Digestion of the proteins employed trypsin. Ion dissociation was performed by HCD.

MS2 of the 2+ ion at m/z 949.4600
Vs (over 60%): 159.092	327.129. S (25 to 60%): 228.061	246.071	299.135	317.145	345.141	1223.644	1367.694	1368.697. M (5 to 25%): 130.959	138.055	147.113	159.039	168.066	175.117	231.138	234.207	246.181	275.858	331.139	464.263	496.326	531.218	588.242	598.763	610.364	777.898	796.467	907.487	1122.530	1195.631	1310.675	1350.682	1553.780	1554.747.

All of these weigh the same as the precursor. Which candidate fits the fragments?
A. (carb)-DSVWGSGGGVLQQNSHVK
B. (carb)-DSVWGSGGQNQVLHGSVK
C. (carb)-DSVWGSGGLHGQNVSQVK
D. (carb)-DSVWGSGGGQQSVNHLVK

(carb)-DSVWGSGGGQQSVNHLVK, listed as D.

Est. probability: 0.99
Fragment matches: 147.113 = y1+; 159.039 = b1+; 159.092 = imm. W; 228.061 = b2-H2O+; 246.071 = b2+; 246.181 = y2+; 317.145 = a3+; 327.129 = b3-H2O+; 331.139 = internal-WGS; 345.141 = b3+; 464.263 = internal-VNHL; 496.326 = y4+; 531.218 = b4+; 588.242 = b5+; 610.364 = y5+; 796.467 = y7+; 907.487 = y8-NH3+; 1223.644 = y12+; 1310.675 = y13+; 1350.682 = y14-NH3+; 1367.694 = y14+; 1368.697 = y14+ isotope; 1553.780 = y15+